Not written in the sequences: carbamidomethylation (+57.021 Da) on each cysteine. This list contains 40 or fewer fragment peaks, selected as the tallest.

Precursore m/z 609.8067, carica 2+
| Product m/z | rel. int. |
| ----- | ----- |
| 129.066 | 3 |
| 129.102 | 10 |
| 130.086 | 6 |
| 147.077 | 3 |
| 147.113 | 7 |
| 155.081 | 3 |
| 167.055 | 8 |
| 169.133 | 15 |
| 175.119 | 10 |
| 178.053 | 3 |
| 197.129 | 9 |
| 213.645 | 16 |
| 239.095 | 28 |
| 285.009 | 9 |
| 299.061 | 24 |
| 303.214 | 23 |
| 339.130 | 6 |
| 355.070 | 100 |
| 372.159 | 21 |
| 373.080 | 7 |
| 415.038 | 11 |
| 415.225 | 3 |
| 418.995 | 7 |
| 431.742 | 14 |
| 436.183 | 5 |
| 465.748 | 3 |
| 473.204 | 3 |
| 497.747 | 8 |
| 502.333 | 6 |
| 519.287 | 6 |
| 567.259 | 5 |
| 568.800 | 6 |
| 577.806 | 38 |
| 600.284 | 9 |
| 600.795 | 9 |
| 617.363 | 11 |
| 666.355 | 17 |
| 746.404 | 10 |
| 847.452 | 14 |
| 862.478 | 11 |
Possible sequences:
* [Gln->pyro-Glu]-QLM[Oxidation]TEDLNKK - firm, 99%
Modified residues: cyclisation to pyroglutamate on the N-terminus and oxidation on M3
Formula: C51H87N13O19S
Theoretical neutral mass: 1217.5962 Da
Explained intensity: 31%
Measured neutral mass: 1217.599 Da
Fragment ions: 129.10 = y1-H2O+, 130.09 = y1-NH3+, 147.11 = y1+, 197.13 = a2+, 372.16 = b3+, 415.23 = y7-H2O++, 465.75 = y8-CH4SO++, 473.20 = b4+, 497.75 = y8++, 502.33 = y4+, 577.81 = p-CH4SO++, 600.80 = p-H2O++, 617.36 = y5+, 746.40 = y6+, 847.45 = y7+

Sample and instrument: Species: Mus musculus. Experimental condition: strain: mHippoE-2; material: hippocampal cell line lysate; extract: RNA pulldown, streptavidin-agarose, biotin elution. The proteins underwent trypsin digestion. Source instrument: Q Exactive HF.